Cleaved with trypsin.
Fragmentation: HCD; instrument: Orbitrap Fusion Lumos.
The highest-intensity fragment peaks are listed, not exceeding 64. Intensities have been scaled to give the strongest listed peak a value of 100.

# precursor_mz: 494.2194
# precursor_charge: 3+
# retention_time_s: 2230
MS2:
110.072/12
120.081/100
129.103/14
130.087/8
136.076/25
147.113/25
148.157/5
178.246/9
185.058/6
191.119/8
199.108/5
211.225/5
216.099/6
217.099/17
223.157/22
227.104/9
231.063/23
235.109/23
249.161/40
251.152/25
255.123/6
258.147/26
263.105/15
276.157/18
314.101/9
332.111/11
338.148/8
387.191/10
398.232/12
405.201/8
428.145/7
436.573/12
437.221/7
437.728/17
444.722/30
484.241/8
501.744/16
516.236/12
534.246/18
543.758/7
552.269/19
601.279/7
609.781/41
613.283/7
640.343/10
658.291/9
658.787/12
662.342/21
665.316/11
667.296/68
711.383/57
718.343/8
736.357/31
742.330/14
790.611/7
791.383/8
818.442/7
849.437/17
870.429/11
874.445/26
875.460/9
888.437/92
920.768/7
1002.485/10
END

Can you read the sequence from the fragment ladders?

The precursor's neutral mass is 1479.636 Da, given m/z 494.2194 and charge 3+.

The y-ion series, read from the C-terminus, with a start of 19.018 (water plus a proton):
y1 147.113: +128.095 = K
y2 276.157: +129.044 = E
y3 405.201: +129.044 = E
y4 534.246: +129.045 = E
y5 662.342: +128.096 = K
y6 791.383: +129.041 = E
y7 888.437: +97.054 = P
y8 1002.485: +114.048 = N
Last y ion to whole peptide (MH+): 478.16 = a gap of unknown composition

These steps get as far as [gap 478.16]NPEKEEEK, leaving the gaps open.

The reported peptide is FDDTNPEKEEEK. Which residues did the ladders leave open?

Gap 478.16 -> FDDT (478.170)
The peptide's calculated mass is 1479.637 Da.

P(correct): 99%
Labelled peaks: {"147.113": "y1", "276.157": "y2", "405.201": "y3", "534.246": "y4", "662.342": "y5", "791.383": "y6", "888.437": "y7", "444.722": "y7++", "1002.485": "y8", "501.744": "y8++", "552.269": "y9++", "609.781": "y10++", "667.296": "y11++", "263.105": "b2", "129.103": "y1-H2O", "130.087": "y1-NH3", "258.147": "y2-H2O", "387.191": "y3-H2O", "516.236": "y4-H2O", "870.429": "y7-H2O", "543.758": "y9-NH3++", "658.291": "y11-H2O++", "658.787": "y11-NH3++", "235.109": "a2", "199.108": "int. PE-CO", "216.099": "int. TN", "227.104": "int. PE", "231.063": "int. DD", "314.101": "int. DDT-H2O", "332.111": "int. DDT", "484.241": "int. PEKE", "742.330": "int. PEKEEE", "120.081": "immonium F"}